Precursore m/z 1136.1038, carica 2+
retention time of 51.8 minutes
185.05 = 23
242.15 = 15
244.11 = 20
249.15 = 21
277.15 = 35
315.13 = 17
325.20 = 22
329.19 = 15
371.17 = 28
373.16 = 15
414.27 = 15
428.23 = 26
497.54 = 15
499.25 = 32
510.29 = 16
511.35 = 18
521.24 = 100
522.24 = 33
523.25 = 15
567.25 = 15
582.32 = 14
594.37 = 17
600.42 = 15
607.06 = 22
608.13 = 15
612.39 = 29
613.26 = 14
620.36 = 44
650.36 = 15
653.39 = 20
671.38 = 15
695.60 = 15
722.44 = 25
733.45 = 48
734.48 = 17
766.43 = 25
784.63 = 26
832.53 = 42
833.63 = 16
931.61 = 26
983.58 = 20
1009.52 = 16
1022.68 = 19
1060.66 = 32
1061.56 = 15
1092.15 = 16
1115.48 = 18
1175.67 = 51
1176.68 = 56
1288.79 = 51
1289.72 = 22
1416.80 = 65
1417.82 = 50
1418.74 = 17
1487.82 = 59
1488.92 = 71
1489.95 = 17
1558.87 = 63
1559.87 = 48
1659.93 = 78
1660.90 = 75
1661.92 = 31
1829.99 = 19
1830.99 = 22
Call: ALADAGLTAAQIDEVVLVGGMTR
Probability correct: 0.99
Mods: none; Calculated mass: 2270.1940 Da; Mass error: -0.4 ppm; Protein match: Chaperone protein DnaK (dnaK, Q72DW8); Taxon: Nitratidesulfovibrio vulgaris; Precursor neutral mass: 2270.193 Da; Stretches of unproven order: A1-L2, A3-D4, G19-R23
Peak labels: 185.05 (b2), 371.17 (b4), 414.27 (a5), 499.25 (b6), 521.24 (y5), 522.24 (y5 isotope), 594.37 (b7-H2O), 612.39 (b7), 613.26 (b7 isotope), 620.36 (y6), 733.45 (y7), 734.48 (y7 isotope), 766.43 (b9-H2O), 784.63 (b9), 832.53 (y8), 833.63 (y8 isotope), 931.61 (y9), 983.58 (b11), 1060.66 (y10), 1061.56 (y10 isotope), 1175.67 (y11), 1288.79 (y12), 1289.72 (y12 isotope), 1416.80 (y13), 1417.82 (y13 isotope), 1487.82 (y14), 1558.87 (y15), 1559.87 (y15 isotope), 1659.93 (y16), 1660.90 (y16 isotope), 1829.99 (y18), 1830.99 (y18 isotope)

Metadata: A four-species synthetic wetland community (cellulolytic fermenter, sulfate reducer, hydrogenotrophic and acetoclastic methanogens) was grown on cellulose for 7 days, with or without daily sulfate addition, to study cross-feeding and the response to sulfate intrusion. Recorded for this sample: organism: Ruminiclostridium cellulolyticum + Desulfovibrio vulgaris + Methanospirillum hungatei + Methanosaeta concilii; strain: H10 + Hildenborough + JF-1 + GP6; material: cells (quad-culture cell pellet); medium: modified VM medium with 10 g/L cellulose. For digestion, trypsin was used. The instrument was LTQ Orbitrap Elite, and the fragmentation method was HCD. Low-resolution MS/MS; allow 0.5 m/z on fragment masses.